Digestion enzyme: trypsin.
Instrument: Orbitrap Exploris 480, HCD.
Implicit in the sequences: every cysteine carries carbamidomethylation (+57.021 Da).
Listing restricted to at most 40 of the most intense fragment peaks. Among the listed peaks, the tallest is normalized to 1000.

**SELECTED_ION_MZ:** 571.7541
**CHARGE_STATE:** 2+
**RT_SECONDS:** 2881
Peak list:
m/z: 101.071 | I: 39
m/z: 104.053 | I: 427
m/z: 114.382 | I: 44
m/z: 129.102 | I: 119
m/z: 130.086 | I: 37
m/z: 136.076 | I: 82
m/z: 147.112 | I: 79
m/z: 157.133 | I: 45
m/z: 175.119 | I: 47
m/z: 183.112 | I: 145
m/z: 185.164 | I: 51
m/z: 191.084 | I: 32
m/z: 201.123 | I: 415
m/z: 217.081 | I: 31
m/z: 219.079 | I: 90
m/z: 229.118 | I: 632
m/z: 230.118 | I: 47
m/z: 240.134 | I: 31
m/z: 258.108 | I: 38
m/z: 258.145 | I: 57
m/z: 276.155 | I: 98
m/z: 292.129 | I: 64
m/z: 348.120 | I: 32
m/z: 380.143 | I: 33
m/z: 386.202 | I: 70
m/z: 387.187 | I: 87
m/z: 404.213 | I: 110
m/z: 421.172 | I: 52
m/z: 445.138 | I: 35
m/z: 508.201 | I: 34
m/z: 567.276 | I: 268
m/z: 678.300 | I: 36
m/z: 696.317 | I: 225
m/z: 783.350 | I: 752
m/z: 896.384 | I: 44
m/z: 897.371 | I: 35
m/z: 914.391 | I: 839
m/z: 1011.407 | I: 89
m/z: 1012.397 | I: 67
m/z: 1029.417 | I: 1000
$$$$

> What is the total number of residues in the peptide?
9 residues in total.

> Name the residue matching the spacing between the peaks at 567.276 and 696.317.
Observed 129.041, residue mass 129.043, matched to glutamate (E).

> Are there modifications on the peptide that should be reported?
No, there is none to report.

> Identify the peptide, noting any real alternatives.
IDMSEYQEK
How sure: confident, 99%

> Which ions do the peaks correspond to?
mz,ion
101.07,imm. Q
104.05,imm. M
129.10,y1-18
130.09,y1-17
136.08,imm. Y
147.11,y1
191.08,MS-28 internal
201.12,a2
217.08,SE internal
219.08,MS internal
229.12,b2
258.11,QE internal
258.15,y2-18
276.16,y2
292.13,YQ internal
348.12,MSE internal
380.14,SEY internal
386.20,y3-18
387.19,y3-17
404.21,y3
421.17,EYQ internal
508.20,SEYQ internal
567.28,y4
696.32,y5
783.35,y6
896.38,y7-18
897.37,y7-17
914.39,y7
1011.41,y8-18
1012.40,y8-17
1029.42,y8

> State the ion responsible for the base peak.
Assignment for m/z 1029.417: y8, i.e. the last 8 residues (DMSEYQEK), charge 1+.

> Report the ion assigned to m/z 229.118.
Peak at m/z 229.118, assigned b2: the first 2 residues (ID), charge 1+.